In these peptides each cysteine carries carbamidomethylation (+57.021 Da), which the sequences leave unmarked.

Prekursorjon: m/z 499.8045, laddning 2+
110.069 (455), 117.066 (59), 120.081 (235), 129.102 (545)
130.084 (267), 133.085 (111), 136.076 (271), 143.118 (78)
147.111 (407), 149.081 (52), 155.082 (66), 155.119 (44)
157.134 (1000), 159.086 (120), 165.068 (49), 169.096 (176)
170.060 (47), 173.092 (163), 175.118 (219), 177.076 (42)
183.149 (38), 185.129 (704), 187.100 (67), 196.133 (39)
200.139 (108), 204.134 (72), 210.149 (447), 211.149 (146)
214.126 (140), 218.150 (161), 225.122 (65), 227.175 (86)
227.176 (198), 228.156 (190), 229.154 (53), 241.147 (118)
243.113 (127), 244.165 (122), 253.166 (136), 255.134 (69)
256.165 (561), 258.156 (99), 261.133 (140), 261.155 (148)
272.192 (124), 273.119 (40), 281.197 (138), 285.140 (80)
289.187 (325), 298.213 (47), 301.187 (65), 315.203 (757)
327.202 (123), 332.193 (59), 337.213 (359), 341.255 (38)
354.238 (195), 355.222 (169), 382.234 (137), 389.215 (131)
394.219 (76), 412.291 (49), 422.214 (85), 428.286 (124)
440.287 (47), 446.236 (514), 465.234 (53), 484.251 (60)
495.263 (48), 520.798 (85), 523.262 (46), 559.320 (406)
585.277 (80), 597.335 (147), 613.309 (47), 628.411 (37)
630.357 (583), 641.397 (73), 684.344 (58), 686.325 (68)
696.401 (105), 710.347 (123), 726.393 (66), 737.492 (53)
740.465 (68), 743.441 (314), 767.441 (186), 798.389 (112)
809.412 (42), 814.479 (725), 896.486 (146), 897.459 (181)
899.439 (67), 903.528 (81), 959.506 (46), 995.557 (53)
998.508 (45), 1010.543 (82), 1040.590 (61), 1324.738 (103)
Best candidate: AIALALGGAGGK (near certain, 99%)
Formula: C44H79N13O13
Explained intensity: 40%
Bond coverage: 10 of 11
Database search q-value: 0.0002
Observed mass: 997.594 Da
Stretches of unproven order: A1-I2
Explained peaks:
  129.102 y(1)-H2O
  130.084 y(1)-NH3
  147.111 y(1)
  157.134 a(2)
  185.129 b(2)
  204.134 y(2)
  256.165 b(3)
  261.155 y(3)
  298.213 internal IAL
  332.193 y(4)
  389.215 y(5)
  412.291 a(5)
  440.287 b(5)
  446.236 y(6)
  559.320 y(7)
  630.357 y(8)
  743.441 y(9)
  814.479 y(10)
Probable co-eluting peptide: SGNGANVEAVLEHAK, 3+, precursor 499.26. Ions: y(2) 218.150, y(4) 484.251, y(5) 597.335, y(6) 696.401, y(7) 767.441, y(8) 896.486, y(9) 995.557

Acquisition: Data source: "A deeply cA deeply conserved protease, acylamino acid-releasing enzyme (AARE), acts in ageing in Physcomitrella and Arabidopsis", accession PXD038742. Recorded for this sample: organism: Physcomitrella patens. The peptides result from digestion with trypsin. Instrument = Q Exactive.